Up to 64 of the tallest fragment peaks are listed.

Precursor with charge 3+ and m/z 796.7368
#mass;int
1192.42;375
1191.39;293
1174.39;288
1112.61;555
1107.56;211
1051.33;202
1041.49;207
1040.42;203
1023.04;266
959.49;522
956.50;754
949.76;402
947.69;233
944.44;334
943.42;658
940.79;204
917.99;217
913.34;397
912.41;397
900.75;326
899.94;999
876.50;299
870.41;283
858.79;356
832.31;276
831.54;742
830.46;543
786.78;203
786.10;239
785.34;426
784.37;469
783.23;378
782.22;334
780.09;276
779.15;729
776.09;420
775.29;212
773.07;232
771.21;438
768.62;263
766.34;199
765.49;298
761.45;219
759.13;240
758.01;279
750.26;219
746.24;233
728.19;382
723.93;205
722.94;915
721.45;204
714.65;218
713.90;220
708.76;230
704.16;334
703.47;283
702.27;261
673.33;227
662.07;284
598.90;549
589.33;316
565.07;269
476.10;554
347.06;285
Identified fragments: 347.06: y3 +SLK; 476.10: y4 +E; 589.33: y5 +L; 702.27: y6 +L; 830.46: y7 +Q; 943.42: y8 +L; 598.90: y11^2+ +PGV; 721.45: y14^2+ +MGG; 858.79: y16^2+ +NC[Carbamidomethyl]; 1191.39: b11; 673.33: b13^2+ +PG; 722.94: b14^2+ +V; 779.15: b15^2+ +L; 899.94: b17^2+ +QL; 956.50: b18^2+ +L; 713.90: b14-H2O^2+; 944.44: y8 isotope
Interpretation: ELDLSNNC[Carbamidomethyl]MGGPGVLQLLESLK isolated at M+1
Posterior probability: 0.90
Molecular formula: C101H171N27O35S2; Matched intensity: 36%

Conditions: Digestion protease: trypsin. Fragment ions were generated by CID. Expect fragment mass errors of up to 0.5 m/z.